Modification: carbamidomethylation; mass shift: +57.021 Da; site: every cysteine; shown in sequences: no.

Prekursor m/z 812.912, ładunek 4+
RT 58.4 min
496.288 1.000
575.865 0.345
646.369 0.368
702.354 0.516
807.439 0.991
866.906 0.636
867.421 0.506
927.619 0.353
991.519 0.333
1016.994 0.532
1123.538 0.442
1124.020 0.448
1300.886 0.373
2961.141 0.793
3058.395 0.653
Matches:
1) REPIPVDPVDVGELSELDNLAHLAAHGGDGR, probability 0.60
2) something unlisted, probability 0.40
Measured neutral mass: 3247.619 Da
Assignments:
496.29  b(4)+
807.44  b(7)+
866.91  y(17)++
702.35  b(13)++
1123.54  y(22)++

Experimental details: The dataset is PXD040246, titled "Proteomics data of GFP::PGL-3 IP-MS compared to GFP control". The sample comes from Caenorhabditis elegans. The sample: material: embryos; treatment: heat stress (26 °C); extract: GFP-Trap immunoprecipitation. Proteolysis was carried out with trypsin. MS2 spectra: HCD, acquired on Orbitrap Exploris 480.